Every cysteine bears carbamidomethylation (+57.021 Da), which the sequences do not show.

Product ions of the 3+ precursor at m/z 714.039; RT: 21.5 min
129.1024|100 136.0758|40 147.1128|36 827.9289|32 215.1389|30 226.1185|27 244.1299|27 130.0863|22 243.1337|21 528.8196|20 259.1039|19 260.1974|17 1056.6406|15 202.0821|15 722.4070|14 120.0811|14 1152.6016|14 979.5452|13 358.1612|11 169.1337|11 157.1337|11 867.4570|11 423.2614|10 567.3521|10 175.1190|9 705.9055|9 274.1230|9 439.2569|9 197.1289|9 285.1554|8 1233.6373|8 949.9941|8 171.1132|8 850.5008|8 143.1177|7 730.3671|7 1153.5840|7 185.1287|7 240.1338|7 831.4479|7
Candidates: {"LEDKPVGQYMEKAEVYLK": "99%"}
PTMs: none; Chemical formula: C97H154N22O30S; Calculated mass: 2139.0922 Da; Share of listed intensity explained: 56%; Bond coverage: 10 of 17; Protein's organism: Brachypodium distachyon; Precursor neutral mass: 2139.095 Da; Order taken from the database: L1-E2, P5-Q8, Y9-M10, A13-V15
Fragment matches:
129.1024,y_1-18
130.0863,y_1-17
136.0758,Imm-Y
147.1128,y_1
215.1389,a_2
243.1337,b_2
260.1974,y_2
285.1554,int VGQ
358.1612,b_3
423.2614,y_3
722.4070,y_6
827.9289,y_14^2
850.5008,y_7
867.4570,b_8
979.5452,y_8

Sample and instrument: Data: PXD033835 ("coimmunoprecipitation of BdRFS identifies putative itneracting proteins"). The sample was sourced from Brachypodium distachyon. Conditions of this sample: material: leaf; health: healthy; extract: co-immunoprecipitation eluate, in-gel trypsin digest. Digested with trypsin. Mass spectrometer: Q Exactive HF. Fragmentation method: HCD.